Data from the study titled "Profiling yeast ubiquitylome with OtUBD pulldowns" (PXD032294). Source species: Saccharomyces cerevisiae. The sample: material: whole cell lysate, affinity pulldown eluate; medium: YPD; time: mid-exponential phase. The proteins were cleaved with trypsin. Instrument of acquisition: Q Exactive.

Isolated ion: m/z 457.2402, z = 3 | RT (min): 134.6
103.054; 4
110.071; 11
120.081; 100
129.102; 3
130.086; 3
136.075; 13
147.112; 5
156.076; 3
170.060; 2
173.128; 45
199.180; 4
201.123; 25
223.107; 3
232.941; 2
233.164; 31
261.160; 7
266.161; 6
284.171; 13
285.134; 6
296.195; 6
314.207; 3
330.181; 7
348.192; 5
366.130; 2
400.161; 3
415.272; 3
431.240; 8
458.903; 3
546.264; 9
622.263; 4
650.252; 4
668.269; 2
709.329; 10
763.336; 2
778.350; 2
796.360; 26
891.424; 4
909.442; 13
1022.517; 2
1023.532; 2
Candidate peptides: {"FLSLLSYDFHK": 0.90}
Mods: none; Calculated monoisotopic mass: 1368.7078 Da; Explained intensity: 91%; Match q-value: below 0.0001; Measured neutral mass: 1368.699 Da; Order not fixed by the main ion series: F1-L2
Peak identities:
103.054; 4 <?>
110.071; 11 <imm. H>
120.081; 100 <imm. F>
129.102; 3 <y(1)-H2O>
130.086; 3 <y(1)-NH3>
136.075; 13 <imm. Y>
147.112; 5 <y(1)>
156.076; 3 <?>
170.060; 2 <?>
173.128; 45 <internal-LS-CO>
199.180; 4 <?>
201.123; 25 <internal-LS>
223.107; 3 <?>
232.941; 2 <?>
233.164; 31 <a(2)>
261.160; 7 <b(2)>
266.161; 6 <y(2)-H2O>
284.171; 13 <y(2)>
285.134; 6 <internal-FH>
296.195; 6 <internal-LSL-H2O>
314.207; 3 <internal-LSL>
330.181; 7 <b(3)-H2O>
348.192; 5 <b(3)>
366.130; 2 <internal-SYD>
400.161; 3 <internal-DFH>
415.272; 3 <?>
431.240; 8 <y(3)>
458.903; 3 <?>
546.264; 9 <y(4)>
622.263; 4 <?>
650.252; 4 <?>
668.269; 2 <?>
709.329; 10 <y(5)>
763.336; 2 <?>
778.350; 2 <y(6)-H2O>
796.360; 26 <y(6)>
891.424; 4 <y(7)-H2O>
909.442; 13 <y(7)>
1022.517; 2 <y(8)>
1023.532; 2 <?>